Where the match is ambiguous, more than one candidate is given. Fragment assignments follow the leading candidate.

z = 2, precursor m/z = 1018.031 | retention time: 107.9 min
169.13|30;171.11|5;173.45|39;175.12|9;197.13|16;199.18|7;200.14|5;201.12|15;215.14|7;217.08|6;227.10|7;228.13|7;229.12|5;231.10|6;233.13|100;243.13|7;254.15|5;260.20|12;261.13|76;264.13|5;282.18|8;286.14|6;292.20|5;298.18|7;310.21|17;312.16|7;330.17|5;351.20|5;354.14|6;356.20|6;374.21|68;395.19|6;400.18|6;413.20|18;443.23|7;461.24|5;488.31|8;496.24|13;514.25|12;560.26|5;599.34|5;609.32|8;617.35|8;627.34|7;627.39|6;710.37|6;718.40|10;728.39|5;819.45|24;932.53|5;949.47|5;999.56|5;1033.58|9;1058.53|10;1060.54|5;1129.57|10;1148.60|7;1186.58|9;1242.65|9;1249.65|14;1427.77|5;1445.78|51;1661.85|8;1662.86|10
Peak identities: 260.20 y2 +LK, 488.31 y4 +LD, 617.35 y5 +E, 718.40 y6 +T, 819.45 y7 +T, 932.53 y8 +I, 1033.58 y9 +T, 1148.60 y10 +D, 1249.65 y11 +T, 1445.78 y13 +PV, 1661.85 y15 +SE, 261.13 b2 +M[Oxidation]I, 374.21 b3 +L, 461.24 b4 +S, 599.34 y5-H2O, 1427.77 y13-H2O, 197.13 b2-CH4SO, 310.21 b3-CH4SO, 356.20 b3-H2O, 443.23 b4-H2O, 233.13 a2, 201.12 internal LS, 215.14 internal TI, 217.08 internal SE, 227.10 internal EP, 229.12 internal LD, 231.10 internal TE, 243.13 internal EL, 298.18 internal PVT, 312.16 internal LSE-H2O, 330.17 internal LSE, 413.20 internal SEPV, 514.25 internal PVTDT, 627.34 internal PVTDTI, 1662.86 y15 iso1
Shortlist: {"M[Oxidation]ILSEPVTDTITTELDLK": "confident"}
Mods: oxidation on M1 | Elemental formula: C88H151N19O33S | Calculated monoisotopic mass: 2034.0442 Da | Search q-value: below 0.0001 | From protein: Phosphoribosylformylglycinamidine synthase (purL, D5RA32) | Neutral mass: 2034.047 Da | Order taken from the database: M1-I2, P6-V7, L15-D16, L17-K18

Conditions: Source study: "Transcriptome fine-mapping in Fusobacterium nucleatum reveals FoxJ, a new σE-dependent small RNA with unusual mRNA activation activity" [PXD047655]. In terms of species, the sample is from Fusobacterium nucleatum subsp. nucleatum ATCC 23726. Recorded for this sample: strain: ATCC 23726; material: cells; genome: NZ_CP028109.1. For digestion, trypsin was used. Peptides were fragmented with HCD and the spectra were recorded on Orbitrap Fusion.